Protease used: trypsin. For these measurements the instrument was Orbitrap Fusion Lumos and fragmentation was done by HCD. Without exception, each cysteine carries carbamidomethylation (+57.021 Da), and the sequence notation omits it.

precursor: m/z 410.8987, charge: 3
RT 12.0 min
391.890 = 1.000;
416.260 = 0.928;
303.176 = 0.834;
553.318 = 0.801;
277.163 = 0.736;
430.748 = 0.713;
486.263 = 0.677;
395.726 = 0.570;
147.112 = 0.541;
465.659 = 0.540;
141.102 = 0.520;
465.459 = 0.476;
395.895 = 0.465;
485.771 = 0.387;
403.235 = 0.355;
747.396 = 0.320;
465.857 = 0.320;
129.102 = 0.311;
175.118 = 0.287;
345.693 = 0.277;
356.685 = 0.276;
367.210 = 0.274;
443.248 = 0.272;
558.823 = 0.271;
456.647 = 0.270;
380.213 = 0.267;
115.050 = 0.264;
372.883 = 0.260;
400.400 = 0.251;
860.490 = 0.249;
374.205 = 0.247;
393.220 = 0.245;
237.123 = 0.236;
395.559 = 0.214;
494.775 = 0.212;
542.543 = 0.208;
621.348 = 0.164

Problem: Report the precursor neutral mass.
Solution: From (m/z − 1.00728) × 3 we get 1229.674 Da.

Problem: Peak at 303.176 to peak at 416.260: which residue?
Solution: The interval measures 113.084 and matches leucine or isoleucine (L/I), residue mass 113.084.

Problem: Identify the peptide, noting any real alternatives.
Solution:
1. K(+114.04)QLGHHIGAR, 0.99

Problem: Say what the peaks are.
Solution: y4 = 416.260, y3 = 303.176, y5 = 553.318, y5++ = 277.163, y8++ = 430.748, y9-NH3++ = 486.263, y7 = 747.396, y1 = 175.118, y6++ = 345.693, y8 = 860.490, y7++ = 374.205, y9++ = 494.775

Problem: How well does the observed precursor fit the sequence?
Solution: The deviation from the calculated m/z of 410.8987 is +0.1 ppm.

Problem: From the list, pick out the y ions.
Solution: y1, y3, y4, y5, y6, y7, y8 and y9.

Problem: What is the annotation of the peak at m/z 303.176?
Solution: It is y3 at m/z 303.176: the last 3 residues (GAR), charge 1+.

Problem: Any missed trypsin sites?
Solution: The peptide contains none.